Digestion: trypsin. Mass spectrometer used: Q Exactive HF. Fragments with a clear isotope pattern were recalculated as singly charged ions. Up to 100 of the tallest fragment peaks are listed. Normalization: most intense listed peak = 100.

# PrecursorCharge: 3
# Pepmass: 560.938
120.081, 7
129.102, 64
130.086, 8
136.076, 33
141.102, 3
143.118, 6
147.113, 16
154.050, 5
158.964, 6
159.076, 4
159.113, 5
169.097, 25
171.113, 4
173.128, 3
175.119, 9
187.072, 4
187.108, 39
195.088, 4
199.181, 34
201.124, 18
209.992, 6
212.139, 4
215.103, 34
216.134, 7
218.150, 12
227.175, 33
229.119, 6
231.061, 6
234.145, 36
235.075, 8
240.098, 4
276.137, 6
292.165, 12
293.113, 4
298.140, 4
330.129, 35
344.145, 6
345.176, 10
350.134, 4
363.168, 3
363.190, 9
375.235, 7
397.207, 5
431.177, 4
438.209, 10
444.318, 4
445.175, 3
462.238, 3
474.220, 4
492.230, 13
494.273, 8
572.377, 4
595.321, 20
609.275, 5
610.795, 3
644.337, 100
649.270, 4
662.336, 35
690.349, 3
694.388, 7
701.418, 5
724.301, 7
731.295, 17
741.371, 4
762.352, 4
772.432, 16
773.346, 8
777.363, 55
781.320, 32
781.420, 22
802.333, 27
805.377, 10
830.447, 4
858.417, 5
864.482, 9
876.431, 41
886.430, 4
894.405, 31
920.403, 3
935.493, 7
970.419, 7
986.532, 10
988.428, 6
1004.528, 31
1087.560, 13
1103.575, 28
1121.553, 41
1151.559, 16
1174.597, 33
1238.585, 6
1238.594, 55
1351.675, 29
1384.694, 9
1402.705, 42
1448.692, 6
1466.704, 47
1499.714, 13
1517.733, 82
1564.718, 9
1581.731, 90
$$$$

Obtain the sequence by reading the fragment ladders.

Precursor m/z = 560.938, charge = 3+, neutral mass = 1679.792 Da.

y series, C-terminal end first, starting from the mass of water plus a proton (19.018):
y1 147.113: +128.095 = K
y2 234.145: +87.032 = S
y3 363.190: +129.045 = E
y4 492.230: +129.040 = E
y6 662.336: +170.106 = maybe A + V, or G + L/I; order not shown
y7 777.363: +115.027 = perhaps D
y8 876.431: +99.068 = V
y9 1004.528: +128.097 = K
y10 1151.559: +147.031 = M(+15.99)
y11 1238.594: +87.035 = S
y12 1351.675: +113.081 = L/I
y13 1466.704: +115.029 = D
y14 1581.731: +115.027 = D
The gap from the last y ion to the whole peptide (MH+) is 99.07, which corresponds to V

b-ion ladder, read starting at the N-terminus, from a single proton (1.007):
b2 215.103: +214.096 = maybe D + V; order not shown
b3 330.129: +115.026 = D
b ion 805.377: +475.248 = a gap, left open

What the steps support is VDDLSM(+15.99)KV<gap 115.027><gap 170.106>EESK; they leave the rest open. Each L may be isoleucine.

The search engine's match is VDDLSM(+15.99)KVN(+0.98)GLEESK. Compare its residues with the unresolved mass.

115.027: N(+0.98), 115.027 by calculation
170.106: GL, 170.106 by calculation
Calculated mass 1679.792 Da; observed 1679.792 Da.

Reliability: high
Fragment annotation: y1-H2O at 129.102; y1-NH3 at 130.086; internal-GL-CO at 143.118; y1 at 147.113; internal-GL at 171.113; internal-LS-CO at 173.128; a2 at 187.108; internal-LS at 201.124; b2 at 215.103; y2-H2O at 216.134; internal-DL at 229.119; internal-DD at 231.061; y2 at 234.145; internal-SM(+15.99) at 235.075; internal-M(+15.99)K at 276.137; b3 at 330.129; internal-DDL at 344.145; y3-H2O at 345.176; internal-SM(+15.99)K at 363.168; y3 at 363.190; internal-DDLS at 431.177; internal-SM(+15.99)KV at 462.238; y4-H2O at 474.220; y4 at 492.230; y11-H2O^2 at 610.795; y6 at 662.336; y7 at 777.363; b7 at 805.377; y8-H2O at 858.417; y8 at 876.431; b8-H2O at 886.430; y9 at 1004.528; y10-CH4SO at 1087.560; y10 at 1151.559; y11-CH4SO at 1174.597; y11 at 1238.594; y12 at 1351.675; y13-CH4SO at 1402.705; y13-H2O at 1448.692; y13 at 1466.704; y14-CH4SO at 1517.733; y14-NH3 at 1564.718; y14 at 1581.731